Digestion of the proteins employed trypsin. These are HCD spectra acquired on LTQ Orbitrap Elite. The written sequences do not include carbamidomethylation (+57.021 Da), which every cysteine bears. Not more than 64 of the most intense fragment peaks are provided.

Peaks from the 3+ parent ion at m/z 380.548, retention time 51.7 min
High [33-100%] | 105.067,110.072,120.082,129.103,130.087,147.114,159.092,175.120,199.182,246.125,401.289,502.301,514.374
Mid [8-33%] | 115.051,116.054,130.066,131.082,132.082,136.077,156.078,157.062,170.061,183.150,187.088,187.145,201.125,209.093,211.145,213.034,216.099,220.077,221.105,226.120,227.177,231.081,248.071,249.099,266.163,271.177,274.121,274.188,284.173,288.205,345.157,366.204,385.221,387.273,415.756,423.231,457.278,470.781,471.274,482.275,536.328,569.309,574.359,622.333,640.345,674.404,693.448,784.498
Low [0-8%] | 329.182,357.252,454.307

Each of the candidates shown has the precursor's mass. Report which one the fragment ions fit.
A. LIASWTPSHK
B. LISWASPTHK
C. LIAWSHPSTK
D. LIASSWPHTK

Option B. Number of matched b and y ions: 4 for A, 7 for B, 3 for C and 4 for D.

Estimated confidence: firm, 99%
Fragment assignments: 110.07 -> immonium H, 129.10 -> y1-H2O, 130.09 -> y1-NH3, 147.11 -> y1, 159.09 -> immonium W, 199.18 -> a2, 227.18 -> b2, 266.16 -> y2-H2O, 284.17 -> y2, 345.16 -> internal SWA, 385.22 -> y3, 482.28 -> y4, 569.31 -> y5, 622.33 -> y6-H2O, 640.35 -> y6